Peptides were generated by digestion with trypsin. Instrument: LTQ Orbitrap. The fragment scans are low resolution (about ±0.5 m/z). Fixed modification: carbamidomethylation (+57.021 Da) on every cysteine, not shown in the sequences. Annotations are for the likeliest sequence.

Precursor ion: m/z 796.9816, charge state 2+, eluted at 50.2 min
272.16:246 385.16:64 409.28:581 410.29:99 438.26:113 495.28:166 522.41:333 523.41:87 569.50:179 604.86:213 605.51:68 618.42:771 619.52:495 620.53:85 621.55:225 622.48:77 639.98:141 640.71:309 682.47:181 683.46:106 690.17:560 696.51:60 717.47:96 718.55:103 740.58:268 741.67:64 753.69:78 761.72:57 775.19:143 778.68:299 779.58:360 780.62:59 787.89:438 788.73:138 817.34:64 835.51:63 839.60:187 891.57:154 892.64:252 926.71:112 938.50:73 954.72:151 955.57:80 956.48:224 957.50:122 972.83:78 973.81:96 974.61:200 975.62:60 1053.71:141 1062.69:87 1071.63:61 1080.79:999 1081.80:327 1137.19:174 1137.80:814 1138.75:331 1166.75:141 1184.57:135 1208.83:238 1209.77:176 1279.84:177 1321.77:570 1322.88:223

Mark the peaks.
y6 = 740.58; y7 = 839.60; y8 = 926.71; y10 = 1080.79; y11 = 1137.80; y11++ = 569.50; y12 = 1208.83; y12++ = 604.86; y13 = 1279.84; y13++ = 640.71; y14++ = 690.17; b10-H2O = 835.51; precursor-H2O++ = 787.89; y6 13C = 741.67; y10 13C = 1081.80; y11 13C = 1138.75; y12 13C = 1209.77

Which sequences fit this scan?
TIVAAGPGSVLVIHPR[+6.0201]
Certainty: confident
Other possibilities: nothing close

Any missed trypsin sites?
Missed sites: 0.